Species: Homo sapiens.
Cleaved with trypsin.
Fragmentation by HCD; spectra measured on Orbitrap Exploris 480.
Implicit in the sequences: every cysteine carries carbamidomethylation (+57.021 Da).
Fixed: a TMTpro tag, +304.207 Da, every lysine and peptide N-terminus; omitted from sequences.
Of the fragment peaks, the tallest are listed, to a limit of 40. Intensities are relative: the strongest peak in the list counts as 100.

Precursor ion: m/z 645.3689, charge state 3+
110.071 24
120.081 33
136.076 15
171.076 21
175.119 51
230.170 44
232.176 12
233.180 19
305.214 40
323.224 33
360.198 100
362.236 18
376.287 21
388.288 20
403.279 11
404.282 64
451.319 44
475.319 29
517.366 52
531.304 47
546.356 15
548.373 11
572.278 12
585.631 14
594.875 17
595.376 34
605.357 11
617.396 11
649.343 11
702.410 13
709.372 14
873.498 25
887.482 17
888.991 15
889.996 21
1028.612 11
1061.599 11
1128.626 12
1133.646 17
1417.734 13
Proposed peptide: VLPGSN[Deamidated]GKPN[Deamidated]GQR
Est. probability: 0.98
Elemental formula: C71[13C]14H142N20[15N]4O26; Monoisotopic mass: 1933.0878 Da; Share of listed intensity explained: 47%; Cleavages seen: 6 of 12; Protein: Fibronectin type III domain-containing protein 1 (FNDC1, Q4ZHG4); Species: Homo sapiens; Neutral mass: 1933.085 Da; Order not fixed by the main ion series: P3-N6, G7-K8, P9-N10, G11-Q12
Marked peaks: 175.119 = y1 | 305.214 = intact tag | 360.198 = y3 | 376.287 = a1 | 404.282 = b1 | 517.366 = b2 | 531.304 = y7++ | 572.278 = y5 | 605.357 = int N[Deamidated]GK | 702.410 = int N[Deamidated]GKP | 709.372 = y11++ | 873.498 = b6 | 1061.599 = y7 | 1417.734 = y11